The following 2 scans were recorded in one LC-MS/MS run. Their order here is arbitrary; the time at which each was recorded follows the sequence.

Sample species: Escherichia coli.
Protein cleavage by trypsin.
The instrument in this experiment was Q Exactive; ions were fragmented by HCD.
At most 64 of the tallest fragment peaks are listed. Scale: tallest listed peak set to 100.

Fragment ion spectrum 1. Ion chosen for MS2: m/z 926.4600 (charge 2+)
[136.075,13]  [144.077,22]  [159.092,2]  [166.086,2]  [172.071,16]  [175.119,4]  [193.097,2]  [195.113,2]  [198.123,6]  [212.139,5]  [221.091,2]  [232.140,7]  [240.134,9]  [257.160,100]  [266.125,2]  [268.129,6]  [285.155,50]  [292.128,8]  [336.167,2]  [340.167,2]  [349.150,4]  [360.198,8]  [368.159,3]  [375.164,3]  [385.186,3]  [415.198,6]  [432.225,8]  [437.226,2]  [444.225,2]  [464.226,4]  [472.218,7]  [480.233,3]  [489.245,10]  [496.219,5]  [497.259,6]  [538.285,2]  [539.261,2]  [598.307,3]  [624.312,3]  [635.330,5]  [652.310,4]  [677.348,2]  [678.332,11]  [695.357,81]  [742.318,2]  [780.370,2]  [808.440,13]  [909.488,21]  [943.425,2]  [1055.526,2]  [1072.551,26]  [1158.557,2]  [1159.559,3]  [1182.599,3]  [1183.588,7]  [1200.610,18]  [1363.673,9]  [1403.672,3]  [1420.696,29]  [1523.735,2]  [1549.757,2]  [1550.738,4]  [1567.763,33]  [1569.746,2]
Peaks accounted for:
mz,ion
136.075,imm. Y
144.077,a1+
172.071,b1+
175.119,y1+
193.097,internal GY-CO
221.091,internal GY
232.140,y2+
257.160,a2+
266.125,internal HQ
268.129,b2-NH3+
285.155,b2+
292.128,internal YQ
336.167,internal PTH
349.150,internal GYQ
360.198,y3+
368.159,internal FGY
415.198,b3-NH3+
432.225,b3+
464.226,internal PTHQ
472.218,b4-NH3+
480.233,y4-NH3+
489.245,b4+
496.219,internal FGYQ
497.259,y4+
598.307,y5+
624.312,a5+
652.310,b5+
677.348,y6-H2O+
678.332,y6-NH3+
695.357,y6+
780.370,b6+
808.440,y7+
909.488,y8+
943.425,b7+
1055.526,y9-NH3+
1072.551,y9+
1182.599,y10-H2O+
1183.588,y10-NH3+
1200.610,y10+
1363.673,y11+
1403.672,y12-NH3+
1420.696,y12+
1549.757,y13-H2O+
1550.738,y13-NH3+
1567.763,y13+
Sequence: [Carbamidomethyl]-NIFGYQYTIPTHQGR (probable)
tR = 53.7 min

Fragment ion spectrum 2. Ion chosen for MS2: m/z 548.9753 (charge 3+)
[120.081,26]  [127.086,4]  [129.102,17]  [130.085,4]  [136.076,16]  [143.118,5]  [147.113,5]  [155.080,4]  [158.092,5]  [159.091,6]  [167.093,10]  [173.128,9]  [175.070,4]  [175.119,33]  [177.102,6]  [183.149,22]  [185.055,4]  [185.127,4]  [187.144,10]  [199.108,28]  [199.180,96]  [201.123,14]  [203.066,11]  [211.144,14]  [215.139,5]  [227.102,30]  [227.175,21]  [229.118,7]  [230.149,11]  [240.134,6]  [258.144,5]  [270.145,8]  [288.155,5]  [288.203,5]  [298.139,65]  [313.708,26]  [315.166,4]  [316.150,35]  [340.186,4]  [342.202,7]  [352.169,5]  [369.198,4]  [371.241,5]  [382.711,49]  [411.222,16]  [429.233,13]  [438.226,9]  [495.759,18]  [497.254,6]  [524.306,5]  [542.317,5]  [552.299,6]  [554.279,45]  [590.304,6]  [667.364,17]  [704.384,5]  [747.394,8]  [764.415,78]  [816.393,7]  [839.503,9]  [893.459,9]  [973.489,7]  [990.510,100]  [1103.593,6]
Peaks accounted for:
mz,ion
158.092,y1-NH3+
173.128,internal SI-CO
175.070,internal DS-CO
175.119,y1+
183.149,internal IP-CO
185.055,internal DS-H2O
199.108,internal PE-CO
199.180,a2+
201.123,internal SI
203.066,internal DS
211.144,internal IP
227.102,internal PE
227.175,b2+
229.118,internal ID
298.139,internal IDS-H2O
316.150,internal IDS
340.186,internal IPE
342.202,b3+
352.169,y2-NH3+
369.198,y2+
382.711,y7++
411.222,b4-H2O+
429.233,b4+
438.226,y8-H2O++
495.759,y9++
497.254,y4+
524.306,b5-H2O+
542.317,b5+
552.299,y10++
554.279,y5+
590.304,internal PLGGAH[Carbamidomethyl]
667.364,y6+
747.394,y7-NH3+
764.415,y7+
893.459,y8+
973.489,y9-NH3+
990.510,y9+
1103.593,y10+
Sequence: LIDSIIPEPLGGAH[Carbamidomethyl]R (probable)
tR = 56.8 min